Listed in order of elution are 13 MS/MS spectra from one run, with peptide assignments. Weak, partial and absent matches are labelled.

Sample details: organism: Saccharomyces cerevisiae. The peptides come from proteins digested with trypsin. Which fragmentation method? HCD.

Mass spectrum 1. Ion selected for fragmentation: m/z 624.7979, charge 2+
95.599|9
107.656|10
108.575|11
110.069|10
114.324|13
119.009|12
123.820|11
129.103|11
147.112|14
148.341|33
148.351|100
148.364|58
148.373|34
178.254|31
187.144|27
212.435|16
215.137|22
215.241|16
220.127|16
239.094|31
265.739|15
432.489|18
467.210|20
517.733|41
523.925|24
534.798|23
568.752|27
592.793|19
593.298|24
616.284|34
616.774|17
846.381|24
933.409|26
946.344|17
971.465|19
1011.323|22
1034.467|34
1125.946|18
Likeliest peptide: LTTSETAHNM[+15.9949]K
Estimated confidence: probable, 95%
Labelled peaks: 517.733 is y9(2+), 616.284 is y5, 1034.467 is y9, 187.144 is a2, 933.409 is y8, 846.381 is y7, 215.137 is b2, 467.210 is y8(2+), 147.112 is y1, 129.103 is y1-H2O, 110.069 is Imm-H

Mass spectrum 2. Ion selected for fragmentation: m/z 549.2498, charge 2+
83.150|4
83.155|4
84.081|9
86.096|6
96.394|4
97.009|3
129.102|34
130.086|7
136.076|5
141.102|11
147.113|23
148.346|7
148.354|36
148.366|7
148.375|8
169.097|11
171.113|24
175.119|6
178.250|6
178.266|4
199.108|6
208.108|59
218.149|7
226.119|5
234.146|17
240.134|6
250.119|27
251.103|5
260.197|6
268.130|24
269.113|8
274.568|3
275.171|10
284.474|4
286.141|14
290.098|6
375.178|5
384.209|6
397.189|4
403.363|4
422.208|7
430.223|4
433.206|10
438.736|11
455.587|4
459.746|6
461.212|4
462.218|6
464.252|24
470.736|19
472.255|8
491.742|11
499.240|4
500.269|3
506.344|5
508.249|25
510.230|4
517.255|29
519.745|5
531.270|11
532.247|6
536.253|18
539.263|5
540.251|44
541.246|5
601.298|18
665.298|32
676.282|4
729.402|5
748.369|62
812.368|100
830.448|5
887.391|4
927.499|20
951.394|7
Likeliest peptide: [+42.0106]-DKFENM[+15.9949]GAK
Estimated confidence: favoured, 80%
Also possible: DK[+42.0106]FENM[+15.9949]GAK (outside chance, 5%)
Positional isomers that this scan does not fully resolve.
Labelled peaks for the leading candidate: 812.368 is y7, 748.369 is y7-CH4SO, 540.251 is p-H2O(2+), 129.102 is y1-H2O, 665.298 is y6, 517.255 is p-CH4SO(2+), 268.130 is b2-H2O, 147.113 is y1, 470.736 is y8(2+), 601.298 is y6-CH4SO, 536.253 is y5, 286.141 is b2, 438.736 is y8-CH4SO(2+), 433.206 is b3, 275.171 is y3, 84.081 is Imm-K-NH3, 472.255 is y5-CH4SO, 269.113 is b2-NH3, 130.086 is y1-NH3, 951.394 is b8, 218.149 is y2, 422.208 is y4, 462.218 is y8-NH3(2+), 887.391 is b8-CH4SO, 676.282 is b5

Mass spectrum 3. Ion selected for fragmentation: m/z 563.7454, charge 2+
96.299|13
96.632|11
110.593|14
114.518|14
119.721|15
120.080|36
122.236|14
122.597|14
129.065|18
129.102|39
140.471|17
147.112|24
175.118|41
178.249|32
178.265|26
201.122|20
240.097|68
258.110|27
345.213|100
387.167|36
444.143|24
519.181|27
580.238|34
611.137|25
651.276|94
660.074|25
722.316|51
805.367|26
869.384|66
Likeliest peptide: EQFAAM[+15.9949]NN[+0.9840]GK
Estimated confidence: favoured, 70%
Also possible: EQFAAM[+15.9949]N[+0.9840]NGK (outside chance, 25%)
Positional isomers that this scan does not fully resolve.
Labelled peaks for the leading candidate: 651.276 is y6, 240.097 is b2-H2O, 869.384 is y8, 722.316 is y7, 129.102 is y1-H2O, 387.167 is b3-H2O, 120.080 is Imm-F, 580.238 is y5, 258.110 is b2, 147.112 is y1

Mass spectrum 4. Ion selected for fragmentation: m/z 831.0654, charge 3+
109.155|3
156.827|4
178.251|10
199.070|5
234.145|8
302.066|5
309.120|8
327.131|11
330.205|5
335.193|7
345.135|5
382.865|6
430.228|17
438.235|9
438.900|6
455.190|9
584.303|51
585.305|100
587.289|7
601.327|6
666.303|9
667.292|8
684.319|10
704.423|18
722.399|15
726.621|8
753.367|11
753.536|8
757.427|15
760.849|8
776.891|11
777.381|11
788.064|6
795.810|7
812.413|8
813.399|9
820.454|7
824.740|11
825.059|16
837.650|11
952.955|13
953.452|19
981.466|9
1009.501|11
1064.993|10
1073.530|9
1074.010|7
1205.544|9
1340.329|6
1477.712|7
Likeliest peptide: ESQQLSQHPHISHGSAC[+71.0371]ASVTSK selected as M+1
Estimated confidence: probable, 90%
Labelled peaks: 953.452 is y18(2+) 13C, 825.059 is p-NH3(3+), 952.955 is y18(2+), 327.131 is b3-H2O, 824.740 is p-H2O(3+), 776.891 is y15(2+), 1009.501 is y19(2+), 981.466 is y10, 455.190 is b4-H2O, 1073.530 is y20(2+), 1205.544 is y12, 234.145 is y2, 335.193 is y3, 199.070 is b2-H2O, 345.135 is b3

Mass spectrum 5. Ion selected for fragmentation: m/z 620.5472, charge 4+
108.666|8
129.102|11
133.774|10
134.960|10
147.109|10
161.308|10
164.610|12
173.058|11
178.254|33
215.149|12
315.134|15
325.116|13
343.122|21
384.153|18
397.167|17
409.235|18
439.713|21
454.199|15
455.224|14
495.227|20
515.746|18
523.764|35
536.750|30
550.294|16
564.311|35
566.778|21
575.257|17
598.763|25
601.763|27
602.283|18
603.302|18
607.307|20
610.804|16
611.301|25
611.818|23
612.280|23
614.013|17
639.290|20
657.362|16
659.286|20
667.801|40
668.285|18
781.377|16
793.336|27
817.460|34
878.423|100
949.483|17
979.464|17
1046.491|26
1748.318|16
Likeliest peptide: VEM[+15.9949]HHEQLEQGVPGDNVGFNVK
Estimated confidence: probable, 85%
Labelled peaks: 667.801 is b11(2+), 523.764 is y10(2+), 564.311 is y5, 659.286 is b11-NH3(2+), 639.290 is b10(2+), 575.257 is b9(2+), 949.483 is y9, 454.199 is b7(2+)

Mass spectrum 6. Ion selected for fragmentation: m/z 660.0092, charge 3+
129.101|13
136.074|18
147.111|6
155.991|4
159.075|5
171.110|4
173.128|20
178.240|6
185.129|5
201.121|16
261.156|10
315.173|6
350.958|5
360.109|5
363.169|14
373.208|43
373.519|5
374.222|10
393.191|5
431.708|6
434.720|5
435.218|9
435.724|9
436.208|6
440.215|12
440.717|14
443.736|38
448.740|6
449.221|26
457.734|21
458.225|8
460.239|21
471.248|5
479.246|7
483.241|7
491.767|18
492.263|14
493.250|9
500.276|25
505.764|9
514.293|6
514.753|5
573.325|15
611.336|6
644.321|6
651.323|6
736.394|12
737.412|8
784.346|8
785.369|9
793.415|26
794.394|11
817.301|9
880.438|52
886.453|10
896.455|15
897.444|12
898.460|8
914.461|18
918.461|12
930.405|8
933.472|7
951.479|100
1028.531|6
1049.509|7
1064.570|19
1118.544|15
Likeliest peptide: TDALQISNAALSSSTQ[+0.9840]KNK
Estimated confidence: outside chance, 20%
Also possible: TDALQISNAALSSSTQKN[+0.9840]K (outside chance, 10%)
Positional isomers that this scan does not fully resolve.
Labelled peaks for the leading candidate: 880.438 is y8, 793.415 is y7, 1064.570 is y10, 914.461 is b9, 896.455 is b9-H2O, 440.717 is y8(2+), 129.101 is y1-H2O, 897.444 is b9-NH3, 261.156 is y2, 431.708 is y8-H2O(2+), 147.111 is y1

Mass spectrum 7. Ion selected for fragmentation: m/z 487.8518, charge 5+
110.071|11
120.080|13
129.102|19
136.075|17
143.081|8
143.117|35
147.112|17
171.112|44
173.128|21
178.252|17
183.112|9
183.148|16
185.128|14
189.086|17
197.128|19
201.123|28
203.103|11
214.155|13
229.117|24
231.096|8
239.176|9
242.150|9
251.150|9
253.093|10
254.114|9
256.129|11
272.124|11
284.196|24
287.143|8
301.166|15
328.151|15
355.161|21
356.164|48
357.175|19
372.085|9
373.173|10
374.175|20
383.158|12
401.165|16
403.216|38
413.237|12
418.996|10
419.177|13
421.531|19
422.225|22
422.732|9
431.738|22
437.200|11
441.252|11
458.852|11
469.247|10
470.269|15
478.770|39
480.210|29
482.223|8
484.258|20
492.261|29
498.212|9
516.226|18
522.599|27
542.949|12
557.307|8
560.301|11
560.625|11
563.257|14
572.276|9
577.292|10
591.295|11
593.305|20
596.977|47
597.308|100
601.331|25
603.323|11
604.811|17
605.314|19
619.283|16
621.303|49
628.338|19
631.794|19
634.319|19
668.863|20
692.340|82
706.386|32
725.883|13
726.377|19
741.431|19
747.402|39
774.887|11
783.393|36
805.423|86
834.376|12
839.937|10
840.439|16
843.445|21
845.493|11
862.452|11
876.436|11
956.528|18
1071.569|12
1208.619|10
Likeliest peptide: STTEPIQLN[+0.9840]NKHDLHLRPGTY
Estimated confidence: uncertain, 55%
Also possible: STTEPIQLNN[+0.9840]KHDLHLRPGTY (uncertain, 45%)
Positional isomers that this scan does not fully resolve.
Labelled peaks for the leading candidate: 478.770 is y8(2+), 783.393 is y13(2+), 706.386 is y6, 522.599 is y13(3+), 422.225 is y7(2+), 843.445 is y7, 668.863 is y11(2+), 593.305 is y5, 484.258 is y12(3+), 605.314 is b11-H2O(2+), 357.175 is int QLN[+0.9840], 956.528 is y8, 516.226 is b5, 189.086 is b2, 604.811 is y10(2+), 136.075 is Imm-Y, 840.439 is y14(2+) 13C, 401.165 is b4-H2O, 328.151 is int TEP, 419.177 is b4, 725.883 is y12(2+), 1071.569 is y9, 272.124 is b3-H2O, 774.887 is y13-NH3(2+), 110.071 is Imm-H, 437.200 is y4, 560.301 is y14(3+), 256.129 is int PGT, 1208.619 is y10, 577.292 is b15(3+), 839.937 is y14(2+), 498.212 is b5-H2O

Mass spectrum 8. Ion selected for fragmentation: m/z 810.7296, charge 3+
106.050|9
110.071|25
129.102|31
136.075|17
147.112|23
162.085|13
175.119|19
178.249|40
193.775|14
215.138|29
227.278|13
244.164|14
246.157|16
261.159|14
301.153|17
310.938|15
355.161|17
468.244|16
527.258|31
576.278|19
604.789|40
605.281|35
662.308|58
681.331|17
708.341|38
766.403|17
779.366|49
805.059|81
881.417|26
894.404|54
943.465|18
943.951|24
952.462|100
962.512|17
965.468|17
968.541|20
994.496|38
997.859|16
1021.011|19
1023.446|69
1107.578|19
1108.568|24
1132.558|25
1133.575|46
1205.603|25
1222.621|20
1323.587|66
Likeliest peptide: ELFHPEQLIN[+0.9840]GKEDAANNYAR
Estimated confidence: secure, 98%
Labelled peaks: 952.462 is y17(2+), 805.059 is p-NH3(3+), 1023.446 is y9, 1323.587 is y12, 662.308 is y12(2+), 894.404 is y8, 779.366 is y7, 604.789 is y11(2+), 994.496 is b8, 708.341 is y6, 527.258 is b4, 215.138 is a2, 881.417 is b7, 110.071 is Imm-H, 1205.603 is b10-NH3, 943.951 is y17-NH3(2+), 1222.621 is b10, 175.119 is y1, 1107.578 is b9, 576.278 is y10(2+), 1021.011 is y18(2+), 943.465 is y17-H2O(2+), 355.161 is int PEQ, 136.075 is Imm-Y, 468.244 is int PEQL, 246.157 is y2, 261.159 is int LF

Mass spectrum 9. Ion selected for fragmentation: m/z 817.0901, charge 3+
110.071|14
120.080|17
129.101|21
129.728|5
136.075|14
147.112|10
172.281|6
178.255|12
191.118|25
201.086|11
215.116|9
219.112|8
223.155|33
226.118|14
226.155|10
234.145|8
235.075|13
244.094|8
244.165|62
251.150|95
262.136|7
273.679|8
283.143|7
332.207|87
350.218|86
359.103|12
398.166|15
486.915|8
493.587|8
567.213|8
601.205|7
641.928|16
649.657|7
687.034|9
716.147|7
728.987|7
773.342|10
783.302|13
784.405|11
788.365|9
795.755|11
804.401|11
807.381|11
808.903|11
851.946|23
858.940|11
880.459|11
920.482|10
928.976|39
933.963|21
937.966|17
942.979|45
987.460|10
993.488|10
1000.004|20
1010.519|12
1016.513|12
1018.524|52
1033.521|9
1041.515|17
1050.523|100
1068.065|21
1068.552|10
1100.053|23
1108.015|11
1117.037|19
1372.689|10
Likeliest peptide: HLVPQGN[+0.9840]GYSLYIRPTM[+15.9949]IGTSK
Estimated confidence: probable, 85%
Labelled peaks: 1050.523 is y19(2+), 251.150 is b2, 332.207 is b3-H2O, 350.218 is b3, 1018.524 is y19-CH4SO(2+), 223.155 is a2, 1100.053 is y20(2+), 851.946 is y15(2+), 129.101 is y1-H2O, 937.966 is y17(2+), 1041.515 is y19-H2O(2+), 398.166 is int PQGN[+0.9840], 226.118 is int PQ, 110.071 is Imm-H, 136.075 is Imm-Y, 795.755 is p-CH4SO(3+), 804.401 is b8, 147.112 is y1, 993.488 is y18-NH3(2+), 234.145 is y2

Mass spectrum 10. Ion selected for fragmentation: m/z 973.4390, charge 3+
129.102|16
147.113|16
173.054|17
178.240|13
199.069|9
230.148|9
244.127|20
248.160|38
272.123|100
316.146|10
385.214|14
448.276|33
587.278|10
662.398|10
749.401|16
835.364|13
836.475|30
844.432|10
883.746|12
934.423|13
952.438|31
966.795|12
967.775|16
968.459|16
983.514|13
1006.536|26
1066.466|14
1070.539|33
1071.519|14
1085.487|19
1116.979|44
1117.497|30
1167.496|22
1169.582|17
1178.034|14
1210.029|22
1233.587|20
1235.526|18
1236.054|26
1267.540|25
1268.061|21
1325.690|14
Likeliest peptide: DGVLDSVTDQDSKDSTYSM[+15.9949]SSTLSLTK, carrying a sodium ion in place of a proton (+21.982 Da) at an undetermined site
Estimated confidence: probable, 90%
Labelled peaks: 272.123 is b3, 1116.979 is y20(2+), 248.160 is y2, 1070.539 is y10, 448.276 is y4, 836.475 is y8, 1006.536 is y10-CH4SO, 1267.540 is y23(2+), 1167.496 is b11, 1210.029 is y22(2+), 1233.587 is y11, 244.127 is a3, 173.054 is b2, 967.775 is p-NH3(3+), 147.113 is y1, 129.102 is y1-H2O, 1178.034 is y22-CH4SO(2+), 385.214 is b4, 1066.466 is y19(2+), 983.514 is y9, 587.278 is b6, 662.398 is y6, 230.148 is y2-H2O

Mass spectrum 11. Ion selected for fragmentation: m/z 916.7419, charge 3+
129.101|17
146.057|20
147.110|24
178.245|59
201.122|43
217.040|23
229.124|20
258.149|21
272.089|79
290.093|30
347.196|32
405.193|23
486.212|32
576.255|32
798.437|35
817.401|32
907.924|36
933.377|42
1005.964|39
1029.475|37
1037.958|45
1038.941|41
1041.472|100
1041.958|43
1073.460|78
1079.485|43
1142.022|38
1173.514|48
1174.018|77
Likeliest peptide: DSSITVAGSSGLSENEIEQM[+15.9949]VNDAEK plus a sodium ion in place of a proton (+21.982 Da), site not determined
Estimated confidence: uncertain, 40%
Labelled peaks: 272.089 is b3-H2O, 1073.460 is y20(2+), 1174.018 is y22(2+) 13C, 1173.514 is y22(2+), 1037.958 is y19(2+), 1079.485 is y9, 576.255 is y5, 486.212 is b5-H2O, 347.196 is y3, 290.093 is b3, 258.149 is y2-H2O, 129.101 is y1-H2O

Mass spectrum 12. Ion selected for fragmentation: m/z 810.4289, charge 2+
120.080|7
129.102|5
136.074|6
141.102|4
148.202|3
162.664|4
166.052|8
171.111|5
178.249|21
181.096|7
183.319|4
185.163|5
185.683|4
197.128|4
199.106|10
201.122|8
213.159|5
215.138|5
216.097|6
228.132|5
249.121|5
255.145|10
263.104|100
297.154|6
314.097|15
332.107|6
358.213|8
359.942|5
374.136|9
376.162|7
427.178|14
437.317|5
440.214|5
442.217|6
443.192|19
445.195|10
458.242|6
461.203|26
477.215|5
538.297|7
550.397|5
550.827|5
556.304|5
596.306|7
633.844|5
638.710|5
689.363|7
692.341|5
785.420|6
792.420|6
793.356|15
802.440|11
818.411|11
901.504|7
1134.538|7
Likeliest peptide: LVNTFNLPFLPTPM[+15.9949]
Estimated confidence: probable, 85%
Labelled peaks: 263.104 is y2, 461.203 is y4, 443.192 is y4-H2O, 802.440 is b7, 818.411 is y7, 199.106 is y2-CH4SO, 358.213 is int LPF, 166.052 is y1, 120.080 is Imm-F, 689.363 is b6, 785.420 is b7-NH3, 216.097 is int NT, 228.132 is int NL, 213.159 is b2, 249.121 is int TF, 185.163 is a2

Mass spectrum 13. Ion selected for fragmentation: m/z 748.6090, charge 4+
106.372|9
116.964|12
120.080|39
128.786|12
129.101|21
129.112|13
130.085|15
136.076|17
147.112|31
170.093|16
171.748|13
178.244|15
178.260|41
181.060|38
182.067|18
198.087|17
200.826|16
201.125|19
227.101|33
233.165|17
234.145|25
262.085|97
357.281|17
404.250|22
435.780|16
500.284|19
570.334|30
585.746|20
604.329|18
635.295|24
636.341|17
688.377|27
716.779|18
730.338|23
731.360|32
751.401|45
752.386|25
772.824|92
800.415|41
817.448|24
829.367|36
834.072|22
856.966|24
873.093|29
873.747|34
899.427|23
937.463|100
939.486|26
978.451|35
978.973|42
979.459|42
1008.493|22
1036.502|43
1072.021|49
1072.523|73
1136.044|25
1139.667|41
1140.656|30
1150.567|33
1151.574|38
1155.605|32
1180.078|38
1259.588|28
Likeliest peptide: NM[+15.9949]ITGTSQADC[+71.0371]AILIIAGGVGEFEAGISK and a calcium ion in place of two protons (+37.947 Da), position not fixed by the fragments
Estimated confidence: uncertain, 40%
Labelled peaks: 937.463 is y9, 262.085 is b2, 1072.523 is y21(2+) 13C, 1072.021 is y21(2+), 751.401 is y7, 1036.502 is y20(2+), 120.080 is Imm-F, 1151.574 is y12 13C, 1150.567 is y12, 147.112 is y1, 1136.044 is y22(2+), 234.145 is y2, 404.250 is y4, 129.101 is y1-H2O, 604.329 is y6, 198.087 is b2-CH4SO, 130.085 is y1-NH3